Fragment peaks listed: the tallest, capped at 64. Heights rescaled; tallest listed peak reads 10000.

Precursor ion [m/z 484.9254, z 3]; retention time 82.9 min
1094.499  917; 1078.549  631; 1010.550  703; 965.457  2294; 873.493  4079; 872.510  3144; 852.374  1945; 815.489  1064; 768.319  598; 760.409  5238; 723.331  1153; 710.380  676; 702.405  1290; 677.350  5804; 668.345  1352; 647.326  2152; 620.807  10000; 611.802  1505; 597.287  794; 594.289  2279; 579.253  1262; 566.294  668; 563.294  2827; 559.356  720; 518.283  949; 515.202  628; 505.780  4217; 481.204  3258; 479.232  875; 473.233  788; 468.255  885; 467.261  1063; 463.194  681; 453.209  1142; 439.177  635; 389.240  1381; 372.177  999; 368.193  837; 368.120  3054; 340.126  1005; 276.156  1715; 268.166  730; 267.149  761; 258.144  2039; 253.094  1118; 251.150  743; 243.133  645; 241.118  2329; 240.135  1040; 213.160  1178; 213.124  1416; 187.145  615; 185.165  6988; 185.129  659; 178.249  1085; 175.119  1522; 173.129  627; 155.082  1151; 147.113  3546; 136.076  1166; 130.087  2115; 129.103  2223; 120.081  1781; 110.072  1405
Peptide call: VLN(deam)DHLLEELEK
Reliability: 99%
Alternatives: none
Modified residues: deamidation on N3 | Chemical formula: C64H105N15O23 | Calculated monoisotopic mass: 1451.7508 Da | Bond coverage: 11 of 11
Peak annotations:
1094.499  917 n/a; 1078.549  631 n/a; 1010.550  703 y_8; 965.457  2294 n/a; 873.493  4079 y_7; 872.510  3144 n/a; 852.374  1945 n/a; 815.489  1064 n/a; 768.319  598 n/a; 760.409  5238 y_6; 723.331  1153 n/a; 710.380  676 n/a; 702.405  1290 n/a; 677.350  5804 y_11^2+; 668.345  1352 y_11-H2O^2+; 647.326  2152 y_5; 620.807  10000 y_10^2+; 611.802  1505 y_10-H2O^2+; 597.287  794 n/a; 594.289  2279 n/a; 579.253  1262 n/a; 566.294  668 n/a; 563.294  2827 y_9^2+; 559.356  720 n/a; 518.283  949 y_4; 515.202  628 n/a; 505.780  4217 y_8^2+; 481.204  3258 int LN(deam)DH; 479.232  875 n/a; 473.233  788 n/a; 468.255  885 n/a; 467.261  1063 n/a; 463.194  681 n/a; 453.209  1142 n/a; 439.177  635 n/a; 389.240  1381 y_3; 372.177  999 int LEE; 368.193  837 n/a; 368.120  3054 int N(deam)DH; 340.126  1005 n/a; 276.156  1715 y_2; 268.166  730 n/a; 267.149  761 n/a; 258.144  2039 y_2-H2O; 253.094  1118 int DH; 251.150  743 int HL; 243.133  645 int LE; 241.118  2329 n/a; 240.135  1040 n/a; 213.160  1178 b_2; 213.124  1416 n/a; 187.145  615 n/a; 185.165  6988 a_2; 185.129  659 n/a; 178.249  1085 n/a; 175.119  1522 n/a; 173.129  627 n/a; 155.082  1151 n/a; 147.113  3546 y_1; 136.076  1166 n/a; 130.087  2115 y_1-NH3; 129.103  2223 y_1-H2O; 120.081  1781 n/a; 110.072  1405 imm. H

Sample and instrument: Taxon: Moorella thermoacetica ATCC 39073. Cleaved with trypsin. Acquisition details: instrument Orbitrap Fusion Lumos, fragmentation HCD.